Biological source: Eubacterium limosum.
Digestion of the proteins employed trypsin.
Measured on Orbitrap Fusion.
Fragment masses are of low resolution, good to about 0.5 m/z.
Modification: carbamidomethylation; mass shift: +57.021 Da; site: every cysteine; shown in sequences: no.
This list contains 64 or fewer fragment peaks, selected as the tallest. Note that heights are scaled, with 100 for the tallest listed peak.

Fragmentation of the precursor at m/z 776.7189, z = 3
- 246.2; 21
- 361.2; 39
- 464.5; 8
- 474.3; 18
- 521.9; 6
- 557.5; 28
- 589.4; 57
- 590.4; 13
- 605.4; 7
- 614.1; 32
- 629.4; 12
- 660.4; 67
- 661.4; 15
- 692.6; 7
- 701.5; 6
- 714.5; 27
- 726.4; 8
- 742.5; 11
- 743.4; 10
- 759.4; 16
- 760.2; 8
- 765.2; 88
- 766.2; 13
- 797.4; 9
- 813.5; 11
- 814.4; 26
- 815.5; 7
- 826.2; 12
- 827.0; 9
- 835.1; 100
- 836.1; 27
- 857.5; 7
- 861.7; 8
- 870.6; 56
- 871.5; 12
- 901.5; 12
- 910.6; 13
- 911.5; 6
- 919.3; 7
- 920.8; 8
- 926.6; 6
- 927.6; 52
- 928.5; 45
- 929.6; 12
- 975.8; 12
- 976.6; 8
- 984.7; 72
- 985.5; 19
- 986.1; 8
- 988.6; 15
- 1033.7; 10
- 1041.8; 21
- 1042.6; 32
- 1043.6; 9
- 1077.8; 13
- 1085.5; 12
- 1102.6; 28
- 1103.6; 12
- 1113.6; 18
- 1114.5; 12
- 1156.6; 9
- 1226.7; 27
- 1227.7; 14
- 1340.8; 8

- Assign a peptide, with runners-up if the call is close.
  QVNESNAAIDAINSQIADLDAR (99%)

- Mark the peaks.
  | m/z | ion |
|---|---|
| 246.2 | y2 |
| 361.2 | y3 |
| 464.5 | b9++ |
| 474.3 | y4 |
| 521.9 | b10++ |
| 557.5 | b11++ |
| 589.4 | y5 |
| 590.4 | y5 isotope |
| 614.1 | b12++ |
| 660.4 | y6 |
| 661.4 | y6 isotope |
| 692.6 | y13-H2O++ |
| 701.5 | y13++ |
| 714.5 | b14++ |
| 726.4 | b7-NH3 |
| 797.4 | b8-NH3 |
| 814.4 | b8 |
| 815.5 | b8 isotope |
| 826.2 | b16-H2O++ |
| 835.1 | b16++ |
| 861.7 | b17-H2O++ |
| 870.6 | b17++ |
| 901.5 | y8 |
| 910.6 | b9-NH3 |
| 911.5 | b9-NH3 isotope |
| 919.3 | b18-H2O++ |
| 927.6 | b9 |
| 984.7 | b19++ |
| 988.6 | y9 |
| 1077.8 | b21++ |
| 1102.6 | y10 |
| 1103.6 | y10 isotope |
| 1113.6 | b11 |
| 1114.5 | b11 isotope |
| 1226.7 | b12 |
| 1227.7 | b12 isotope |
| 1340.8 | b13 |

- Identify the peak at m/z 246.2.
  m/z 246.2 corresponds to y2, i.e. the last 2 residues (AR), charge 1+.